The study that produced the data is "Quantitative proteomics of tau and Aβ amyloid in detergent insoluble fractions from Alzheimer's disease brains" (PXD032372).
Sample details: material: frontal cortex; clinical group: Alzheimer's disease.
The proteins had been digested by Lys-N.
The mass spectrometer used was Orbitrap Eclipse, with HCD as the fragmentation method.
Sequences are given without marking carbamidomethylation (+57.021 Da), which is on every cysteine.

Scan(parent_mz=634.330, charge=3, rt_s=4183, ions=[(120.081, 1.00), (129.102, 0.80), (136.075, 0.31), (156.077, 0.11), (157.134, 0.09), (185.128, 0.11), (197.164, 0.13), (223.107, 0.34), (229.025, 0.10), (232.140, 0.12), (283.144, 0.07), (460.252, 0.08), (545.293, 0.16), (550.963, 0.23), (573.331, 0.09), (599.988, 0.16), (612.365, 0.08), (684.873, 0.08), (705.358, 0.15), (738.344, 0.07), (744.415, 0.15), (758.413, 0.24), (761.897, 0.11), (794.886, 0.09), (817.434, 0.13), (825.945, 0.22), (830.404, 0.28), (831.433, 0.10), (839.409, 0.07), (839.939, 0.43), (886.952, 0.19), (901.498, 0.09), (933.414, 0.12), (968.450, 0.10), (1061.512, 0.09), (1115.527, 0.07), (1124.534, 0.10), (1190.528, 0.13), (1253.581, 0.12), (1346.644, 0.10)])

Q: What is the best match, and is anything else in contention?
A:
  KLALEGVEKERDFYFG 99%

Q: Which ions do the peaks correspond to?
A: 120.081: imm F, 136.075: imm Y, 157.134: int LA-CO, 185.128: int LA, 223.107: y2, 612.365: b6, 684.873: b12++, 738.344: y12++, 758.413: b13++, 794.886: y13++, 830.404: y14++, 831.433: b14-NH3++, 839.939: b14++, 886.952: y15++, 933.414: y7, 1061.512: y8, 1190.528: y9, 1346.644: y11

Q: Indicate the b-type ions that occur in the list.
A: b6, b12, b13 and b14.

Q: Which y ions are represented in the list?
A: y2, y7, y8, y9, y11, y12, y13, y14 and y15.

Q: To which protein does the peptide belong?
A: Microtubule-associated protein RP/EB family member 2 (MAPRE2, Q15555), residues 255 to 270.